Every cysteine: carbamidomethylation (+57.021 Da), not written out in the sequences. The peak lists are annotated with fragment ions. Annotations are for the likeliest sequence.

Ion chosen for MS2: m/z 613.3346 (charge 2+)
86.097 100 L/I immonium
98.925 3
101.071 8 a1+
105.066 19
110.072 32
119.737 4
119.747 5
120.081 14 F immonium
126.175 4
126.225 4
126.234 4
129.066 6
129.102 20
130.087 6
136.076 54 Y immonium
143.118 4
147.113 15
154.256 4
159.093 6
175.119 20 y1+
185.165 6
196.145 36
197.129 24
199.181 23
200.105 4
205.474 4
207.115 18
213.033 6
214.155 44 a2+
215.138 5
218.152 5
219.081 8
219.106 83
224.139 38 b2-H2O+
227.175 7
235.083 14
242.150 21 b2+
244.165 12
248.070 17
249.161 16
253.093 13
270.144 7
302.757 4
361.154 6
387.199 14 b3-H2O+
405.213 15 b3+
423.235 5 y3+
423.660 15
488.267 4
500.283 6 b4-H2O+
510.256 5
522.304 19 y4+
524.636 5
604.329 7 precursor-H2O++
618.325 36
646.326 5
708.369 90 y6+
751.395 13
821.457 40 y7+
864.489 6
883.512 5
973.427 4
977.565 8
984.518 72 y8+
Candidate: QLYIGEVFTR
Conf.: 0.99
PTMs: none
Elemental formula: C57H88N14O16
Calculated mass: 1224.6503 Da
Precursor error: +3.6 ppm
Explained intensity: 50%
Cleavages seen: 6 of 9
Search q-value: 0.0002
Protein match: Protein Vago (Vago, Q9VZ35)
Probably mixed in: SCLLLQFTDK, 2+, precursor 612.82. Ions: 147.11 = y1+ | 248.07 = b2+ | 361.15 = b3+ | 510.26 = y4+ | 751.40 = y6+ | 864.49 = y7+ | 977.57 = y8+

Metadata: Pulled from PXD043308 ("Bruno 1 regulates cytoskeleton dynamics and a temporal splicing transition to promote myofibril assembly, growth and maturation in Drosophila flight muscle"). Taxon: Drosophila melanogaster. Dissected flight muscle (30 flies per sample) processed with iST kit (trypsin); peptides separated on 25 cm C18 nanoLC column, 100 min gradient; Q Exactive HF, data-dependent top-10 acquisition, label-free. The proteins underwent trypsin digestion. Setup: Q Exactive HF, HCD.